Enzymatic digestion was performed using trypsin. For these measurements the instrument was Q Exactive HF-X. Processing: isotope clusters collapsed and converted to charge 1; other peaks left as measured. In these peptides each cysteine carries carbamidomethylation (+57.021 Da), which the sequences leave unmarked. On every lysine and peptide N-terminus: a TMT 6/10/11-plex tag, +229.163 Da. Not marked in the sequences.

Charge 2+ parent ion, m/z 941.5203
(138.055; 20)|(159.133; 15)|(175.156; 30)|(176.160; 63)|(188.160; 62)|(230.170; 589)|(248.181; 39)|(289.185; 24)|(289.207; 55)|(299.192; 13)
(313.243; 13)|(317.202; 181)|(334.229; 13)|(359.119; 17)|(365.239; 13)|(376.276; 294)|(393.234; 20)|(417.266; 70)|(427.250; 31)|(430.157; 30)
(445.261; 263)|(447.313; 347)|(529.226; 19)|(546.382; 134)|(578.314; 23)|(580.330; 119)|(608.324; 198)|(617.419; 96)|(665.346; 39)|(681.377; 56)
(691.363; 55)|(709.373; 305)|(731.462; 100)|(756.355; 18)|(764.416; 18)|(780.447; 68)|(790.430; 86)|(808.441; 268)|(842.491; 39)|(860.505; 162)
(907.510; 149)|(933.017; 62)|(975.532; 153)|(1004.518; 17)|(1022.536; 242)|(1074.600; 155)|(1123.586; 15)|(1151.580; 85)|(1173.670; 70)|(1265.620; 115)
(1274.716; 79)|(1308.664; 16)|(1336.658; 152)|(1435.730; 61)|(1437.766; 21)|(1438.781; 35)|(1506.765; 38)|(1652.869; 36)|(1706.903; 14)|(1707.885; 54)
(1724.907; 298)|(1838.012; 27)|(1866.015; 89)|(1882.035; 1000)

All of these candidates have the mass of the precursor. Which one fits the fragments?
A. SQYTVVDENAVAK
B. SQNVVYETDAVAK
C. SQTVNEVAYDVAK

A fits best.

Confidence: 99%
Annotation: [(230.17, "cleaved tag"), (289.21, "a1"), (317.20, "b1"), (359.12, "internal-DEN"), (376.28, "y1"), (417.27, "a2"), (427.25, "b2-H2O"), (430.16, "internal-DENA"), (445.26, "b2"), (447.31, "y2"), (546.38, "y3"), (580.33, "a3"), (608.32, "b3"), (617.42, "y4"), (681.38, "a4"), (691.36, "b4-H2O"), (709.37, "b4"), (731.46, "y5"), (780.45, "a5"), (790.43, "b5-H2O"), (808.44, "b5"), (842.49, "y6-H2O"), (860.51, "y6"), (907.51, "b6"), (975.53, "y7"), (1004.52, "b7-H2O"), (1022.54, "b7"), (1074.60, "y8"), (1123.59, "a8"), (1151.58, "b8"), (1173.67, "y9"), (1265.62, "b9"), (1274.72, "y10"), (1308.66, "a10"), (1336.66, "b10"), (1435.73, "b11"), (1506.77, "b12"), (1882.04, "parent")]